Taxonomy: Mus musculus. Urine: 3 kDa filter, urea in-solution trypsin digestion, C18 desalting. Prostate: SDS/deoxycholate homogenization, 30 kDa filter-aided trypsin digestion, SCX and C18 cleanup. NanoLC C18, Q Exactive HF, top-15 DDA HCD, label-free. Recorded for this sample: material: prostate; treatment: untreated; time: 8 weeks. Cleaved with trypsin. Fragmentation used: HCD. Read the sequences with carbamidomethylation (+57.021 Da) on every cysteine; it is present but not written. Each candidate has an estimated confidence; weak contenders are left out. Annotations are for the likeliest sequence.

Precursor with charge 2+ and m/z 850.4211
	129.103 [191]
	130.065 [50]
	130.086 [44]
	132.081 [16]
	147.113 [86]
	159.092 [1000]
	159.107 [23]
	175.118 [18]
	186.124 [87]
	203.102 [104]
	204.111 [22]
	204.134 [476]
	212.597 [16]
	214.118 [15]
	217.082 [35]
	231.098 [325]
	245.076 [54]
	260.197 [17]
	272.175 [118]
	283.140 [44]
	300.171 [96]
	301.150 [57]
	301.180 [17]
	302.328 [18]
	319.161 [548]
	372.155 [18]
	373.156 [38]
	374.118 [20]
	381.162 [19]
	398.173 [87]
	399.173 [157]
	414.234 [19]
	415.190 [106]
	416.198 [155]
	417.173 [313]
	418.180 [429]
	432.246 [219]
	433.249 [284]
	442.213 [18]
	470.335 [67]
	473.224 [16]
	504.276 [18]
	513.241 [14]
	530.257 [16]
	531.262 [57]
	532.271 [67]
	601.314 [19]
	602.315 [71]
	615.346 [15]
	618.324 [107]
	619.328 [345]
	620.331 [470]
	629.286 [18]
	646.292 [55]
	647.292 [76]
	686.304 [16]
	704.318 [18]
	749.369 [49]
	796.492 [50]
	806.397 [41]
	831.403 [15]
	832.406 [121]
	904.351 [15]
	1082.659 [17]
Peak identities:
m/z 129.103: y1-18
m/z 147.113: y1
m/z 470.335: y4
m/z 245.076: b2
m/z 796.492: y7
m/z 130.086: y1-17
m/z 217.082: a2
m/z 374.118: b3
m/z 260.197: y2
m/z 1082.659: y10
m/z 904.351: b8
Proposed sequence: DEEEDGKTPTQPLLK, fairly confident
Molecular formula: C72H118N18O29
Calculated monoisotopic mass: 1698.8312 Da
Error: -2.1 ppm
Share of listed intensity explained: 8%
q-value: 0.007
Neutral mass: 1698.828 Da
Order taken from the database: D1-E2, E4-D5, G6-T8, P9-Q11, P12-L13